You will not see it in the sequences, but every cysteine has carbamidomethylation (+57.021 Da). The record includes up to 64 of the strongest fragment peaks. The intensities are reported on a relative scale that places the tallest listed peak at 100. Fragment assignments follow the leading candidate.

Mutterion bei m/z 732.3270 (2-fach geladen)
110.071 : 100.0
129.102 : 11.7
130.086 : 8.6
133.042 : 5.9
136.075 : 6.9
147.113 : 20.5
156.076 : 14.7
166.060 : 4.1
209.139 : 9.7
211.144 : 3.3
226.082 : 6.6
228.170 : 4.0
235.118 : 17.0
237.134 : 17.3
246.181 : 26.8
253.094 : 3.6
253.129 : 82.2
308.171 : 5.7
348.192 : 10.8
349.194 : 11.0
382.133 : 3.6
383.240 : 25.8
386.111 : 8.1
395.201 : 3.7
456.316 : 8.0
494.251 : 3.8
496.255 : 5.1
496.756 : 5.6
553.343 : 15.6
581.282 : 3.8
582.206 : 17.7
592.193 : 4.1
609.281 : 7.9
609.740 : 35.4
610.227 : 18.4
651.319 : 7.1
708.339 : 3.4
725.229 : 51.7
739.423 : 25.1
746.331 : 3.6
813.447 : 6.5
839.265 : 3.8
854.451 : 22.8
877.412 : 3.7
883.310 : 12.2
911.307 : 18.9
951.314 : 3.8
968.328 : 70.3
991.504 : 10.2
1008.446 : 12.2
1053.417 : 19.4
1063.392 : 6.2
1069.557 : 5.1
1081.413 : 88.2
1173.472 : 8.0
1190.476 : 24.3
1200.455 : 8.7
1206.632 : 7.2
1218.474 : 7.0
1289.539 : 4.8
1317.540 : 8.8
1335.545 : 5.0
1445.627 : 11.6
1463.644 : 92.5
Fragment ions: 147.113: y1 +K, 246.181: y2 +V, 383.240: y3 +H, 553.343: y5 +GI, 739.423: y6 +W, 854.451: y7 +D, 991.504: y8 +H, 496.255: y8 2+, 226.082: b2 +[-17.0265]-QN, 386.111: b3 +C, 725.229: b6 +SHD, 911.307: b7 +W, 968.328: b8 +G, 1081.413: b9 +I, 1218.474: b10 +H, 609.740: b10 2+, 1317.540: b11 +V, 129.102: y1-H2O, 130.086: y1-NH3, 228.170: y2-H2O, 592.193: b5-H2O, 1200.455: b10-H2O, 883.310: a7, 1053.417: a9, 1190.476: a10, 1289.539: a11, 1463.644: p, 209.139: internal HV-CO, 237.134: internal HV, 253.094: internal HD, 308.171: internal GIH, 494.251: internal WGIH, 110.071: H immonium, 133.042: C(cam) immonium, 496.756: y8 2+ M+1
Match: [-17.0265]-QNCSHDWGIHVK 99%
Formula: C63H90N20O19S; Theoretical neutral mass: 1462.6412 Da; Cleavages seen: 10 of 11; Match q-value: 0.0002; Precursor neutral mass: 1462.639 Da; Residues whose order the peaks leave open: Q1-N2
Probably mixed in: SVAHGQAPEMPLVK [z=2] - 395.201: b4, 456.316: y4, 651.319: b7, 813.447: y7, 877.412: b9, 1206.632: y11

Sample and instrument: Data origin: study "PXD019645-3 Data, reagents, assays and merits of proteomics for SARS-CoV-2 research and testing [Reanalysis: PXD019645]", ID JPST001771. Conditions of this sample: material: cells. Protease for the digest: trypsin. Source instrument: Orbitrap Fusion Lumos.